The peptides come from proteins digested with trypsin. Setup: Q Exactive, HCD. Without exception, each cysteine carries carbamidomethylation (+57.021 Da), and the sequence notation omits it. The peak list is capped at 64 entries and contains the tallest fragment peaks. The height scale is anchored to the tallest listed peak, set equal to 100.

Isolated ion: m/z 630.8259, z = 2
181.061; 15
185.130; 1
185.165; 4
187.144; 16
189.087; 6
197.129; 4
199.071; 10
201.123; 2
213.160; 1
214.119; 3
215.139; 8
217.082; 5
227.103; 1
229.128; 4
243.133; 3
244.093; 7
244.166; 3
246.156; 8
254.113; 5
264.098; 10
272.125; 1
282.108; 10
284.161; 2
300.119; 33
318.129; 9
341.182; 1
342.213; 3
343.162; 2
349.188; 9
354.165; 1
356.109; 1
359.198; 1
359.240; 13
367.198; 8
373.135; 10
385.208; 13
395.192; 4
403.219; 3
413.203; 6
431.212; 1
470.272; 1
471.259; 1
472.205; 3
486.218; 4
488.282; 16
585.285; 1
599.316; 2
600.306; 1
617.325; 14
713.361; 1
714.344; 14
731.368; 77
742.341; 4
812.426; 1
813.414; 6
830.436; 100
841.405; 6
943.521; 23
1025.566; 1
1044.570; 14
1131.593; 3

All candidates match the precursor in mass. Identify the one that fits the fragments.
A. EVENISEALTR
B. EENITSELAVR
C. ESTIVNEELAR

Chosen: C (ESTIVNEELAR). b and y ions with a match: 3 for A, 3 for B and 12 for C.

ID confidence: confident
Peak identities: 246.16 (y2); 359.24 (y3); 488.28 (y4); 617.33 (y5); 731.37 (y6); 830.44 (y7); 943.52 (y8); 1044.57 (y9); 1131.59 (y10); 217.08 (b2); 318.13 (b3); 431.21 (b4); 229.13 (y2-17); 342.21 (y3-17); 470.27 (y4-18); 471.26 (y4-17); 599.32 (y5-18); 713.36 (y6-18); 714.34 (y6-17); 812.43 (y7-18); 813.41 (y7-17); 199.07 (b2-18); 300.12 (b3-18); 413.20 (b4-18); 189.09 (a2); 403.22 (a4); 185.13 (internal LA); 185.17 (internal IV-28); 187.14 (internal TI-28); 197.13 (internal TI-18); 213.16 (internal IV); 214.12 (internal VN); 215.14 (internal TI); 243.13 (internal EL); 244.09 (internal NE); 343.16 (internal VNE); 373.14 (internal NEE); 472.21 (internal VNEE); 486.22 (internal NEEL)